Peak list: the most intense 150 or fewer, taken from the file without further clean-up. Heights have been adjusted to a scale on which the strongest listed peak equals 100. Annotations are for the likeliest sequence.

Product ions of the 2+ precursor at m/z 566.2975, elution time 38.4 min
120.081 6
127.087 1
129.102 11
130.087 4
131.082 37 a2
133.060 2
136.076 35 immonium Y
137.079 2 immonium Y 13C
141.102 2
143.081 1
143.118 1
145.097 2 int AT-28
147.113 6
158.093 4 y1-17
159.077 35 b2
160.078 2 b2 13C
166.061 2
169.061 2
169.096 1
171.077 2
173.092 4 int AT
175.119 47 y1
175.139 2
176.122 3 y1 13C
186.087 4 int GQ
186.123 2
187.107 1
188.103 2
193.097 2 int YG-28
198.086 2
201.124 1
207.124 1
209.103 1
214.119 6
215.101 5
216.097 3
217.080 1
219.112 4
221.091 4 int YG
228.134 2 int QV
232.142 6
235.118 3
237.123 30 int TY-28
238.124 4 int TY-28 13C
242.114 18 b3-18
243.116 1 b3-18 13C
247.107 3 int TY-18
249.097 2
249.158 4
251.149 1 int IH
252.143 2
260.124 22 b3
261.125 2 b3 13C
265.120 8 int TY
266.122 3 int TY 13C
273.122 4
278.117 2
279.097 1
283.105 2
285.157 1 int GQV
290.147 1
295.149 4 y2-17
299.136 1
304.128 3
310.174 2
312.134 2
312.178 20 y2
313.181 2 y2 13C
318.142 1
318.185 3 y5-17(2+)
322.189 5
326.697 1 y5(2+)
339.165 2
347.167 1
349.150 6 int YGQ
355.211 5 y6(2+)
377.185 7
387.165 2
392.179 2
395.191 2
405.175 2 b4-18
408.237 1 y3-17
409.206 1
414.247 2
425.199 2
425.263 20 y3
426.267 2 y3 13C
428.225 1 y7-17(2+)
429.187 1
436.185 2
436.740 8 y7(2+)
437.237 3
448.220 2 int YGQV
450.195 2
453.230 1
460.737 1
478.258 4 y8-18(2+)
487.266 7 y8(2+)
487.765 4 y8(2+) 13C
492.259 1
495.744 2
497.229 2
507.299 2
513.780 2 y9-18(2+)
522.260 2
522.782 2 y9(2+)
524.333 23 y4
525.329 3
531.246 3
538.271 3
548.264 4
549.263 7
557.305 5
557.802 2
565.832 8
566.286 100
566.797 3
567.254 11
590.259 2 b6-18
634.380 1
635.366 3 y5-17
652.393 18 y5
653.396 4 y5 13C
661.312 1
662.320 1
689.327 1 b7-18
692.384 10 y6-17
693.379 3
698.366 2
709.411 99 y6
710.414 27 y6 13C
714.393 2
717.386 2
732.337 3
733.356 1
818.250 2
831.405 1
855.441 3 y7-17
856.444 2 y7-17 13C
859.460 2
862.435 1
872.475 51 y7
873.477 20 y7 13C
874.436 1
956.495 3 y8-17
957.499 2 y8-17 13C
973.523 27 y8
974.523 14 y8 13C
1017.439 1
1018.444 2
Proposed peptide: SATYGQVIHR [99%]
Modifications: none; Molecular formula: C49H78N16O15; Precursor error: -2.5 ppm; Intensity explained: 68%; Bonds covered: 9 of 9; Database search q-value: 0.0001; Neutral mass: 1130.580 Da; Order not fixed by the main ion series: none

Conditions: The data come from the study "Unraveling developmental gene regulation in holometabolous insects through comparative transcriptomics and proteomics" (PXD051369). The sample derives from Bombyx mori. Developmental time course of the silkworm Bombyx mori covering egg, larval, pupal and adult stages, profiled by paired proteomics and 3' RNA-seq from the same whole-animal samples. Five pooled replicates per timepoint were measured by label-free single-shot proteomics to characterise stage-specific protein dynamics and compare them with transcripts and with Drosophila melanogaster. Experimental condition: material: whole animal; time: egg, freshly laid (white); stage: egg. Proteins were proteolysed with trypsin. Mass spectrometer Orbitrap Exploris 480, fragmentation HCD.